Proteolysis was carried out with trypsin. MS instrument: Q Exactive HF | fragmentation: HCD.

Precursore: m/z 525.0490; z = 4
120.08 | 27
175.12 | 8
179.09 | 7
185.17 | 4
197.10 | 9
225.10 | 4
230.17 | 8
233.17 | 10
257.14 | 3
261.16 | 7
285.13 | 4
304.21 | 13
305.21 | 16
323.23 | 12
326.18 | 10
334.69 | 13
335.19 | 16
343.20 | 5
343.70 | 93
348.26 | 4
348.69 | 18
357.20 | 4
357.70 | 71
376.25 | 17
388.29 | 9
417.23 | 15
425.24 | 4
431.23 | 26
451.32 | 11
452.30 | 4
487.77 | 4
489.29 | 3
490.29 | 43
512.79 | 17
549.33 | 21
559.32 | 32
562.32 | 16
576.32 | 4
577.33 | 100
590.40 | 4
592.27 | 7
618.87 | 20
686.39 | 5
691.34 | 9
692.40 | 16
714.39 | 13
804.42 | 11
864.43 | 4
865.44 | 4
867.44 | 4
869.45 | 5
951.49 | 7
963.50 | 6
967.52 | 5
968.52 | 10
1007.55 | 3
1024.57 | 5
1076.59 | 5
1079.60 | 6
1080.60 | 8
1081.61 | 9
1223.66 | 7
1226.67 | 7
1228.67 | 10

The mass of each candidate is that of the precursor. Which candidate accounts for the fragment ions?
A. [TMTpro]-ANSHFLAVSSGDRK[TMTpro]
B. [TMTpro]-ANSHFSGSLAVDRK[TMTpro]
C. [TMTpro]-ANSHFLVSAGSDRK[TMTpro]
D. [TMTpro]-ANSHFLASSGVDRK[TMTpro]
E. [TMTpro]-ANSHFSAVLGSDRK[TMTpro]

Answer: C

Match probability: 0.99
Fragment annotation: 451.32: y1; 304.21: y2^2+; 1024.57: y7; 512.79: y7^2+; 562.32: y8^2+; 618.87: y9^2+; 692.40: y10^2+; 376.25: b1; 490.29: b2; 577.33: b3; 714.39: b4; 357.70: b4^2+; 431.23: b5^2+; 487.77: b6^2+; 590.40: y2-NH3; 425.24: y5-NH3^2+; 1007.55: y7-NH3; 559.32: b3-H2O; 348.69: b4-H2O^2+; 348.26: a1; 549.33: a3; 686.39: a4; 197.10: int. SH-CO; 225.10: int. SH; 233.17: int. FL-CO; 257.14: int. HF-CO; 261.16: int. FL; 285.13: int. HF; 120.08: immonium F; 305.21: tag ion